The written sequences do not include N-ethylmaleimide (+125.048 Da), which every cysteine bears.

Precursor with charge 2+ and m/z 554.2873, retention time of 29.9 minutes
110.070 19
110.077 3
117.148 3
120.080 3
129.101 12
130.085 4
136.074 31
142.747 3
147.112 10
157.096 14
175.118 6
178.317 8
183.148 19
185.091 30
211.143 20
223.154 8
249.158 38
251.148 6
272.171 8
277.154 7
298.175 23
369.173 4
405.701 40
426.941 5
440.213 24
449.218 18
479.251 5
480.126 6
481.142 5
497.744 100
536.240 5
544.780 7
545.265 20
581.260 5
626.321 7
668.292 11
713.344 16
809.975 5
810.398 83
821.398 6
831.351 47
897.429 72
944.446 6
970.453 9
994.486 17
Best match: LPSPSSGAYTK
Probability correct: 0.99
Modified residues: none
Molecular formula: C49H78N12O17
Calculated mass: 1106.5608 Da
Mass error: -0.7 ppm
Explained intensity: 67%
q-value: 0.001
Annotation: {"y1-H2O": 129.101, "y1-NH3": 130.085, "imm Y": 136.074, "y1": 147.112, "internal-PS-CO": 157.096, "a2": 183.148, "internal-PS": 185.091, "b2": 211.143, "b3": 298.175, "internal-PSPS": 369.173, "y8(2+)": 405.701, "y9-H2O(2+)": 440.213, "y9(2+)": 449.218, "y10(2+)": 497.744, "y7": 713.344, "y8": 810.398, "y9": 897.429, "y10": 994.486}

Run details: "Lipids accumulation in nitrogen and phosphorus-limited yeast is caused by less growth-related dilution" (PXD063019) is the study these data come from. The study's record names Yarrowia lipolytica and Rhodotorula toruloides. Conditions of this sample: strain: IFO0880; material: cells; method: label-free data-dependent acquisition, Orbitrap Fusion Lumos. The protease here was trypsin. For these spectra the fragmentation method was HCD.